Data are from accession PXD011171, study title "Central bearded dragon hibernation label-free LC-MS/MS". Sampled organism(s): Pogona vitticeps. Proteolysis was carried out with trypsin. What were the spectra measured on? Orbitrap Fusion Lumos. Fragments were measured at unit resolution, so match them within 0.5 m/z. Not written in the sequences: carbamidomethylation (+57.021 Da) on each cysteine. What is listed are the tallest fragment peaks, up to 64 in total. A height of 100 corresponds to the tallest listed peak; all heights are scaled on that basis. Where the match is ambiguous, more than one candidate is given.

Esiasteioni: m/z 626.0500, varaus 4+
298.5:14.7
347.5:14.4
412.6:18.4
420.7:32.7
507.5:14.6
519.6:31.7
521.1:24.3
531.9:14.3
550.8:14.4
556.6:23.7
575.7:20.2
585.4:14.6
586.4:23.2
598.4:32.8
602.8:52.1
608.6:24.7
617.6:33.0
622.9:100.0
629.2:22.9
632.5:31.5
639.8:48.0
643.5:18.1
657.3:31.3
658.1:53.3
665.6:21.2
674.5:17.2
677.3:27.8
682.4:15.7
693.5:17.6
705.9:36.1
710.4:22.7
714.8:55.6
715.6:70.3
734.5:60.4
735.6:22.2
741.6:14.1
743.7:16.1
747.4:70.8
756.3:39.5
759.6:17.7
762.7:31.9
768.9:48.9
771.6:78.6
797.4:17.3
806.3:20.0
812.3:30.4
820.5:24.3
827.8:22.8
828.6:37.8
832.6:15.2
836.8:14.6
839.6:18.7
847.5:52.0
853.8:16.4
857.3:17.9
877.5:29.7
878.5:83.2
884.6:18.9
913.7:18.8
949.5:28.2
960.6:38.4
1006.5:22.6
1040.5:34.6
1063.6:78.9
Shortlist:
- SMQCKVILLDGSEYGCEVEKR 99%
Molecular formula: C104H173N29O36S3; Calculated monoisotopic mass: 2500.1760 Da; Precursor mass error: -2.0 ppm; Backbone bonds with an ion: 10 of 20; Residues whose order the peaks leave open: S1-V6, C16-R21
Peak identities:
298.5:14.7 <n/a>
347.5:14.4 <n/a>
412.6:18.4 <n/a>
420.7:32.7 <n/a>
507.5:14.6 <n/a>
519.6:31.7 <n/a>
521.1:24.3 <y8++>
531.9:14.3 <n/a>
550.8:14.4 <n/a>
556.6:23.7 <n/a>
575.7:20.2 <n/a>
585.4:14.6 <y9++>
586.4:23.2 <n/a>
598.4:32.8 <n/a>
602.8:52.1 <n/a>
608.6:24.7 <n/a>
617.6:33.0 <n/a>
622.9:100.0 <n/a>
629.2:22.9 <y10++>
632.5:31.5 <n/a>
639.8:48.0 <n/a>
643.5:18.1 <y5-NH3+>
657.3:31.3 <y11++>
658.1:53.3 <n/a>
665.6:21.2 <n/a>
674.5:17.2 <n/a>
677.3:27.8 <n/a>
682.4:15.7 <n/a>
693.5:17.6 <n/a>
705.9:36.1 <n/a>
710.4:22.7 <n/a>
714.8:55.6 <y12++>
715.6:70.3 <n/a>
734.5:60.4 <b6+>
735.6:22.2 <b6+ isotope>
741.6:14.1 <n/a>
743.7:16.1 <n/a>
747.4:70.8 <n/a>
756.3:39.5 <n/a>
759.6:17.7 <n/a>
762.7:31.9 <n/a>
768.9:48.9 <n/a>
771.6:78.6 <y13++>
797.4:17.3 <n/a>
806.3:20.0 <n/a>
812.3:30.4 <n/a>
820.5:24.3 <y6+>
827.8:22.8 <y14++>
828.6:37.8 <n/a>
832.6:15.2 <b15-H2O++>
836.8:14.6 <n/a>
839.6:18.7 <n/a>
847.5:52.0 <b7+>
853.8:16.4 <n/a>
857.3:17.9 <n/a>
877.5:29.7 <y7+>
878.5:83.2 <n/a>
884.6:18.9 <y15++>
913.7:18.8 <n/a>
949.5:28.2 <n/a>
960.6:38.4 <b8+>
1006.5:22.6 <n/a>
1040.5:34.6 <y8+>
1063.6:78.9 <n/a>